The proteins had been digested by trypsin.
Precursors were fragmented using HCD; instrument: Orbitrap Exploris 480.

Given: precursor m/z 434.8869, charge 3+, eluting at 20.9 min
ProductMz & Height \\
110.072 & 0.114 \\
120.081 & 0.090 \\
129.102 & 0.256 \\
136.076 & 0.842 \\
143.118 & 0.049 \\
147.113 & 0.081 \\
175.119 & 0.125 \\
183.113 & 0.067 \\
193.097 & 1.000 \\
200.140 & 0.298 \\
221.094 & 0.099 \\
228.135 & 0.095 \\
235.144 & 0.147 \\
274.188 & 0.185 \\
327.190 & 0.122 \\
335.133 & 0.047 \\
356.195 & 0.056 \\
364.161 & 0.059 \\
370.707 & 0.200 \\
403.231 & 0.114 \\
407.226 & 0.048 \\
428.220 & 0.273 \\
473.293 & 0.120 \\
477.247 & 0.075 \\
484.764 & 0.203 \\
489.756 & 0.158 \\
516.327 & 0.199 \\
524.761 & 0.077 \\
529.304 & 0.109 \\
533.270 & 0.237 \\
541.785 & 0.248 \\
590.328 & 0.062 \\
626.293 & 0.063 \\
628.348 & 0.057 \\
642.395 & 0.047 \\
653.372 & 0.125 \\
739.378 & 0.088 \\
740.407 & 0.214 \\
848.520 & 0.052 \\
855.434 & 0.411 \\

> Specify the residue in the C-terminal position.
R (arginine).

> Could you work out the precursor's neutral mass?
It is 1301.639 Da, since (m/z − 1.00728) × 3 gives that value.

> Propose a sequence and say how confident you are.
GYNLDSHLEVR
Confidence: near certain, 99%

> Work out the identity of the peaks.
- imm(H), 110.072
- imm(Y), 136.076
- y1, 175.119
- a2, 193.097
- int(NL-CO), 200.140
- b2, 221.094
- int(NL), 228.135
- y2, 274.188
- y5 2+, 327.190
- b3, 335.133
- y6 2+, 370.707
- y3, 403.231
- y7 2+, 428.220
- y8 2+, 484.764
- y9-NH3 2+, 533.270
- y9 2+, 541.785
- y5, 653.372
- y6, 740.407
- y7, 855.434

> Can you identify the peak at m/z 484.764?
m/z 484.764 is y8 2+: the last 8 residues (LDSHLEVR), charge 2+.